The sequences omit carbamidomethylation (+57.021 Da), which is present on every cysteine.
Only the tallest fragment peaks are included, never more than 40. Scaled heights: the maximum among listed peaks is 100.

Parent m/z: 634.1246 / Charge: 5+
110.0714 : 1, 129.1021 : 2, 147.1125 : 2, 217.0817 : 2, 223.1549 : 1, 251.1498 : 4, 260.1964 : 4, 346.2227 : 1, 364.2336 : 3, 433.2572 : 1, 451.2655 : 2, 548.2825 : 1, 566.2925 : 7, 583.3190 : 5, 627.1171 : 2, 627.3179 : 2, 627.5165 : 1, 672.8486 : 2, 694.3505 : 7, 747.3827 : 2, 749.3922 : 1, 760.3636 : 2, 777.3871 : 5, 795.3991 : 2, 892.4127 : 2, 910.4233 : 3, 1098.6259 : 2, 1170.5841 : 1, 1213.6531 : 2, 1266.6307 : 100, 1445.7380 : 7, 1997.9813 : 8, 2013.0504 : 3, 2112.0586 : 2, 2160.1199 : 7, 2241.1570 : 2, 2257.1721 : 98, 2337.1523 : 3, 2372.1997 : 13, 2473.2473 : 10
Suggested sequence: HLLSDQTDPFNRSPLTMDQIRPNTELK
Conf.: very high, 99%
Competing matches: none close
Mods: none
Monoisotopic mass: 3165.5877 Da
Precursor error: -0.3 ppm
Share of listed intensity explained: 60%
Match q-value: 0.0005
Protein's organism: Homo sapiens
Neutral mass: 3165.587 Da
Order not fixed by the main ion series: H1-L2, N11-L15, Q19-E25
What each peak is: 110.0714 [imm. H], 129.1021 [y1-H2O], 147.1125 [y1], 217.0817 [internal TD], 223.1549 [a2], 251.1498 [b2], 260.1964 [y2], 346.2227 [b3-H2O], 364.2336 [b3], 433.2572 [b4-H2O], 451.2655 [b4], 548.2825 [b5-H2O], 566.2925 [b5], 672.8486 [y11^2], 694.3505 [b6], 777.3871 [b7-H2O], 795.3991 [b7], 892.4127 [b8-H2O], 910.4233 [b8], 1098.6259 [y9], 1213.6531 [y10], 1445.7380 [y12], 2013.0504 [y17], 2160.1199 [y18], 2257.1721 [y19], 2372.1997 [y20], 2473.2473 [y21]

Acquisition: Sampled organism(s): Homo sapiens. Proteolytic enzyme: trypsin. Acquisition was done on Q Exactive Plus. Processing: isotope clusters collapsed and converted to charge 1; other peaks left as measured.